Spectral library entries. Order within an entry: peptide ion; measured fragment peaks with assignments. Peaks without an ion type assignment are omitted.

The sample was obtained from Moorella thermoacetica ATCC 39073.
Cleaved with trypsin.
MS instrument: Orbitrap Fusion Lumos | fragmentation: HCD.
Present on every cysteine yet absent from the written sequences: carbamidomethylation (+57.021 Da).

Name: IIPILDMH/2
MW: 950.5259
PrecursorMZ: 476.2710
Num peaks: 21
110.072 143 Imm-H
156.077 524 y1
183.149 770 int(IP-CO)
199.181 999 a2
201.125 83 int(LD-CO)
211.144 331 int(IP)
227.176 225 b2
229.118 40 int(LD)
269.107 73 y2-H2O
287.117 615 y2
324.227 82 b3
342.203 46 int(ILD)
363.186 855 y6++
402.145 294 y3
439.256 629 int(PILD)
497.218 74 y4-H2O
515.229 861 y4
570.297 171 int(PILDM)
628.313 409 y5
707.355 91 y6-H2O
725.366 817 y6
Conf.: 99%